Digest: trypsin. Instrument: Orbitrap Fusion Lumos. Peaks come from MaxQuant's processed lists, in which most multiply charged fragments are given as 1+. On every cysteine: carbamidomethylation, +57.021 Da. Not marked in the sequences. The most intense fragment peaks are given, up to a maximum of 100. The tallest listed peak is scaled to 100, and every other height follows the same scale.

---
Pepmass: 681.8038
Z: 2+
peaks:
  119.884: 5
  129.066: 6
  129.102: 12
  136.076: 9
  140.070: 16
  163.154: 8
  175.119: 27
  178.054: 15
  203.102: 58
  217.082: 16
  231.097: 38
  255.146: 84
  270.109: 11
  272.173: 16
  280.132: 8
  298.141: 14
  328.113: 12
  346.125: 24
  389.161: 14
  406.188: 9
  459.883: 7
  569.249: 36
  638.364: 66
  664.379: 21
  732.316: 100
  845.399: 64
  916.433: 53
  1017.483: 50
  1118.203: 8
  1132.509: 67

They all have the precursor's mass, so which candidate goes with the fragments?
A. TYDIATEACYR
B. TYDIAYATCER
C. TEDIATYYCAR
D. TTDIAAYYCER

Candidate C. For the b and y ions, the match counts are 2 for A, 1 for B, 8 for C and 2 for D.

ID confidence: 99%
Assigned peaks: 732.32: y5, 1132.51: y9, 203.10: a2, 1017.48: y8, 231.10: b2, 569.25: y4, 175.12: y1, 346.13: b3, 389.16: y3-17, 328.11: b3-18, 406.19: y3, 136.08: immonium Y